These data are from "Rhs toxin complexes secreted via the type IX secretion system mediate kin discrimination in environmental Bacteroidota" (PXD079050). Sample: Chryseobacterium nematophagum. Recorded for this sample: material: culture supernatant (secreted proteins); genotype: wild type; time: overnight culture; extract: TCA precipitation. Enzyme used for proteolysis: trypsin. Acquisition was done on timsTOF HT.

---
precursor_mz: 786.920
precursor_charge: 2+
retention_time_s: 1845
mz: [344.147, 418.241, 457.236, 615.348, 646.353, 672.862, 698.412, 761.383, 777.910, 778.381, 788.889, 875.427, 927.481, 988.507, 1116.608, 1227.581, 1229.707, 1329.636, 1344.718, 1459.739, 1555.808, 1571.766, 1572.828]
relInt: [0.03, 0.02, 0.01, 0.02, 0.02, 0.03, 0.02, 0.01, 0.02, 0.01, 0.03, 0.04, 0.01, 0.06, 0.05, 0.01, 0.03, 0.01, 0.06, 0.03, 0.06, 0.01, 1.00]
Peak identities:
1572.828,p
988.507,y8
1344.718,y11
1116.608,y9
875.427,y7
672.862,y11²⁺
1459.739,y12
344.147,b3
418.241,y3
646.353,y5
698.412,b6
777.910,p-H2O²⁺
615.348,y10²⁺
927.481,b8
761.383,y6
457.236,b4
Likeliest peptide: IDDLKLNDIDKDR (confidence 0.99)
Modifications: none
Chemical formula: C66H113N19O25
Bonds covered: 9 of 12